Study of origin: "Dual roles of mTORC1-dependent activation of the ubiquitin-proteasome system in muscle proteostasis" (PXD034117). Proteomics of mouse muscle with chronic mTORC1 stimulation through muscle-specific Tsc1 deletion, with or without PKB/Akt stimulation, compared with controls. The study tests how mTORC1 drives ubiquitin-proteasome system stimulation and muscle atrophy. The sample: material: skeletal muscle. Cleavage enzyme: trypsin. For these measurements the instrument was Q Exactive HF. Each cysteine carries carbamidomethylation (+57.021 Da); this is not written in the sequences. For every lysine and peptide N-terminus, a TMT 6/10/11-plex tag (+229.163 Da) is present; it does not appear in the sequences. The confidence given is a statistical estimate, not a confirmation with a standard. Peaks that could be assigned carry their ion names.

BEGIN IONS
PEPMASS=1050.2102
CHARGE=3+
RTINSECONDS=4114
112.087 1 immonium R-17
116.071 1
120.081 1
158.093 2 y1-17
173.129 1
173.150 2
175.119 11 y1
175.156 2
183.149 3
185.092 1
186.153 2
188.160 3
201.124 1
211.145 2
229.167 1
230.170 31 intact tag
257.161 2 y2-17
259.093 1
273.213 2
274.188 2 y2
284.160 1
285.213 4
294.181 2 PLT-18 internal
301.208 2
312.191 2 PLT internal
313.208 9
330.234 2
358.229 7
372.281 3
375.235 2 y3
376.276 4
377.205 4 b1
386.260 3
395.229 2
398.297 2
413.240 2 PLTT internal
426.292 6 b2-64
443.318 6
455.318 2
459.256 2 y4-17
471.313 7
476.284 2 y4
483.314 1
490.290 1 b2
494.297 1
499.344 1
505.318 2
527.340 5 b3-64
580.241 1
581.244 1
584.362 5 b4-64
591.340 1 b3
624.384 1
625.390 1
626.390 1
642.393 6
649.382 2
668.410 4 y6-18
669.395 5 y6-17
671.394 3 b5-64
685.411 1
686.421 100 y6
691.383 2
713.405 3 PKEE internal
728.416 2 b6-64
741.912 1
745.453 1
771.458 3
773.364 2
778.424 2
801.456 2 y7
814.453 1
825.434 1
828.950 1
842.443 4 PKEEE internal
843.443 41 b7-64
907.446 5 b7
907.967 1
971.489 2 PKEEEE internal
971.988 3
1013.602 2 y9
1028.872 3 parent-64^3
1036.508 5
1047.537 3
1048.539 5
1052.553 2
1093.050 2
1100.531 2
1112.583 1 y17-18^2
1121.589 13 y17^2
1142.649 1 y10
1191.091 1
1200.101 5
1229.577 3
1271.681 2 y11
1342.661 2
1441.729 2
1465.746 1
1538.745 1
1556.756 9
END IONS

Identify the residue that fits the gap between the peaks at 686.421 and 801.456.
It works out to 115.035, which fits aspartate (D) (residue mass 115.027).

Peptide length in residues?
24 amino acid residues.

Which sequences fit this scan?
M[Oxidation]LTGSGDPKEEEEEELVDPLTTVR
ID confidence: 99%
Other contenders: -